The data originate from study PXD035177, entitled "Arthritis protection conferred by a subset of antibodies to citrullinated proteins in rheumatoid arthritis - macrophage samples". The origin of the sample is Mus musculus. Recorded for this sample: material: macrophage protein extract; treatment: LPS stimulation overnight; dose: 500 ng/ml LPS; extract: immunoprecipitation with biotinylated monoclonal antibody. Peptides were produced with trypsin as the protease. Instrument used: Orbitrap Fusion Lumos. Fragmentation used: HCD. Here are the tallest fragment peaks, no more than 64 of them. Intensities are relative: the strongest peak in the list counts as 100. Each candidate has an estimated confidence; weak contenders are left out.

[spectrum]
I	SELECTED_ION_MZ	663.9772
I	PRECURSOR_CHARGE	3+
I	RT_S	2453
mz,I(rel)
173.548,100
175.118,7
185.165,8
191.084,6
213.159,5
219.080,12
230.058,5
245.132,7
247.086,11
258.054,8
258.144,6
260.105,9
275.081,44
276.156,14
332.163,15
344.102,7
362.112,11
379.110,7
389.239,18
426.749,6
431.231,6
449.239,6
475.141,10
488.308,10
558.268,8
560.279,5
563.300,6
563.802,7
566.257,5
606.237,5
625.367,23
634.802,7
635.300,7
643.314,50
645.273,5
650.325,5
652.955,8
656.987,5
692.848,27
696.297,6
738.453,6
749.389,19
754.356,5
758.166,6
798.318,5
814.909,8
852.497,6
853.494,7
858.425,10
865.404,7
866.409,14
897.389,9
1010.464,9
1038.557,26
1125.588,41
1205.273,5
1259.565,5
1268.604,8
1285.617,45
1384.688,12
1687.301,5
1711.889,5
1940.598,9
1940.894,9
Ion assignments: 643.314 (y11++), 1285.617 (y11+), 275.081 (b2+), 1125.588 (y10+), 692.848 (y12++), 1038.557 (y9+), 625.367 (y5+), 749.389 (y13++), 389.239 (y3+), 332.163 (internal-SML), 276.156 (y2+), 1384.688 (y12+), 219.080 (internal-SM), 362.112 (b3+), 247.086 (a2+), 488.308 (y4+), 858.425 (y15++), 475.141 (b4-H2O+), 260.105 (internal-VC[Carbamidomethyl]), 258.054 (b2-NH3+), 814.909 (y14++), 1268.604 (y11-NH3+), 185.165 (internal-LV-CO), 344.102 (b3-H2O+), 245.132 (internal-ML), 379.110 (internal-C[Carbamidomethyl]SM), 635.300 (y11-NH3++ iso1), 634.802 (y11-NH3++), 563.802 (y10++ iso1), 563.300 (y10++), 431.231 (internal-SMLV), 191.084 (internal-SM-CO), 738.453 (y6+), 852.497 (y7+), 258.144 (y2-H2O+), 426.749 (y7++), 606.237 (b5+), 213.159 (internal-LV)
Top candidate: NC[Carbamidomethyl]SMLVC[Carbamidomethyl]SGENIHVIEK (confidence 0.99)
Theoretical neutral mass: 1988.9118 Da | Precursor mass error: -1.0 ppm | Intensity explained: 67% | Measured neutral mass: 1988.910 Da | Order taken from the database: N1-C2, G9-E10, E16-K17